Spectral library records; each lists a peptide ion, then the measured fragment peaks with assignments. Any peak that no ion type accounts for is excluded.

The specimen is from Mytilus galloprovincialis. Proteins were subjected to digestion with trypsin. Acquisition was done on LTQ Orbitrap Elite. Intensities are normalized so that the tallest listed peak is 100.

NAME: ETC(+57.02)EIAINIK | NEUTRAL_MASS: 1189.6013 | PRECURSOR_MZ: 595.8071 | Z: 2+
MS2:
102.055 : 25 [a1]
129.102 : 26 [y1-H2O]
130.086 : 23 [y1-NH3]
133.043 : 100 [Imm-C(cam)]
147.113 : 42 [y1]
203.103 : 29 [a2]
213.087 : 24 [b2-H2O]
231.097 : 15 [b2]
260.197 : 30 [y2]
296.160 : 7 [int EIA-H2O]
299.171 : 50 [int AIN]
314.171 : 21 [int EIA]
357.212 : 23 [y3-NH3]
373.117 : 13 [b3-H2O]
374.239 : 39 [y3]
391.128 : 10 [b3]
403.164 : 25 [int C(+57.02)EI]
412.255 : 13 [int IAIN]
474.200 : 15 [int C(+57.02)EIA]
487.323 : 21 [y4]
558.360 : 33 [y5]
671.445 : 9 [y6]
$$$$
Match probability: 0.99

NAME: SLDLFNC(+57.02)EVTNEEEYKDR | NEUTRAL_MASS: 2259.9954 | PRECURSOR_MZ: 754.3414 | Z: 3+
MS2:
102.055 : 5 [Imm-E]
120.081 : 41 [Imm-F]
133.043 : 8 [Imm-C(cam)]
136.076 : 14 [Imm-Y]
158.093 : 3 [y1-NH3]
173.129 : 100 [a2]
175.119 : 24 [y1]
183.114 : 4 [b2-H2O]
201.124 : 67 [b2]
216.099 : 6 [int TN]
229.119 : 18 [int LD]
241.082 : 3 [int EE-H2O]
259.093 : 4 [int EE]
262.087 : 6 [int C(+57.02)E-CO]
262.120 : 9 [int FN]
275.082 : 11 [int NC(+57.02)]
290.082 : 13 [int C(+57.02)E]
290.147 : 6 [y2]
316.150 : 31 [b3]
404.123 : 10 [int NC(+57.02)E]
418.242 : 5 [y3]
581.305 : 13 [y4]
710.347 : 7 [y5]
839.392 : 15 [y6]
968.436 : 8 [y7]
1065.451 : 8 [y8-NH3]
1082.473 : 15 [y8]
1166.499 : 5 [y9-NH3]
1183.527 : 47 [y9]
1282.593 : 18 [y10]
1411.635 : 14 [y11]
$$$$
Match probability: 0.99